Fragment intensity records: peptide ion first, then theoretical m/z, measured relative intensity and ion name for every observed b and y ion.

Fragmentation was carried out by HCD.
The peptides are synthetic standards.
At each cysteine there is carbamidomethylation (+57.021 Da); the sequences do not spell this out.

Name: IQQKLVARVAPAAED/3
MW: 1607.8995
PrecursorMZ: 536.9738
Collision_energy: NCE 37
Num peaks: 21
134.04 100 y1
242.15 58 b2
263.09 9 y2
334.12 2 y3
370.21 13 b3
469.30 9 b8 2+
498.30 5 b4
502.21 2 y5
518.83 5 b9 2+
554.35 42 b10 2+
602.88 16 b11 2+
611.39 9 b5
638.40 46 b12 2+
673.92 17 b13 2+
710.46 3 b6
738.44 4 b14 2+
781.49 1 b7
937.59 2 b8
1036.66 2 b9
1107.70 13 b10
1275.79 1 b12

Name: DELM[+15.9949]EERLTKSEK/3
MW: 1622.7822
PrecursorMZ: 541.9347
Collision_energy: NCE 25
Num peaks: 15
147.11 3 y1
245.08 45 b2
358.16 6 b3
363.19 2 y3
431.26 3 y7 2+
460.19 2 b7 2+
491.28 1 y4
495.78 6 y8 2+
505.20 2 b4
560.30 18 y9 2+
592.33 2 y5
633.82 48 y10 2+
690.36 100 y11 2+
739.35 4 b12 2+
754.88 2 y12 2+

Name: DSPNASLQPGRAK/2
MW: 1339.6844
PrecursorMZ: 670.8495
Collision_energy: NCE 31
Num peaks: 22
147.11 2 y1
203.07 3 b2
218.15 2 y2
414.16 5 b4
431.27 3 y4
464.27 3 y9 2+
485.20 13 b5
521.29 5 y10 2+
528.33 85 y5
569.82 100 y11 2+
572.23 5 b6
613.34 19 y12 2+
656.38 31 y6
685.32 4 b7
769.47 23 y7
813.37 3 b8
856.50 43 y8
927.54 21 y9
1041.58 15 y10
1123.55 1 b11
1138.63 8 y11
1194.59 2 b12

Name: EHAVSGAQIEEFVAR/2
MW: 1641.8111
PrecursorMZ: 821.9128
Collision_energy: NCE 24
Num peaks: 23
175.12 9 y1
246.16 9 y2
267.11 100 b2
338.15 97 b3
345.22 6 y3
437.21 61 b4
492.29 9 y4
524.25 21 b5
581.27 6 b6
621.34 9 y5
652.30 12 b7
688.86 3 y13 2+
750.38 18 y6
757.39 21 y14 2+
780.36 6 b8
863.46 15 y7
893.45 6 b9
991.52 18 y8
1062.56 12 y9
1119.58 39 y10
1206.61 91 y11
1305.68 39 y12
1376.72 45 y13

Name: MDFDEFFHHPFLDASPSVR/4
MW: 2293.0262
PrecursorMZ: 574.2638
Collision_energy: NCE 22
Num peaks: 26
229.64 64 y4 2+
247.07 8 b2
273.16 8 y5 2+
274.19 2 y2
361.22 12 y3
458.27 100 y4
484.20 1 b11 3+
521.90 2 b12 3+
544.79 4 y10 2+
545.30 15 y5
560.24 12 b13 3+
583.92 10 b14 3+
603.74 3 b9 2+
612.93 7 b15 3+
616.34 6 y6
634.30 2 y16 3+
681.85 2 y12 2+
683.33 14 y17 3+
721.67 35 y18 3+
725.80 6 b11 2+
731.37 8 y7
782.34 5 b12 2+
839.85 31 b13 2+
844.45 2 y8
875.37 72 b14 2+
918.89 29 b15 2+

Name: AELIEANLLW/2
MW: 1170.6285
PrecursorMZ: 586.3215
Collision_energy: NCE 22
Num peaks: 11
201.09 16 b2
205.10 100 y1
314.17 19 b3
318.18 26 y2
545.31 9 y4
556.30 8 b5
627.33 8 b6
741.38 17 b7
854.46 66 b8
967.55 35 b9
971.56 8 y8

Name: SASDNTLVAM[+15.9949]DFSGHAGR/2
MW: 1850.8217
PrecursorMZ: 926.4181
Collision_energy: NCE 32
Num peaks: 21
159.08 14 b2
175.12 14 y1
232.14 16 y2
303.18 21 y3
361.14 9 b4
440.24 11 y4
475.18 8 b5
497.26 15 y5
532.73 13 y10 2+
576.23 14 b6
584.29 25 y6
689.31 15 b7
731.36 41 y7
788.38 7 b8
846.39 26 y8
847.38 12 y16 2+
993.42 33 y9
1064.46 100 y10
1163.53 64 y11
1276.61 30 y12
1377.66 9 y13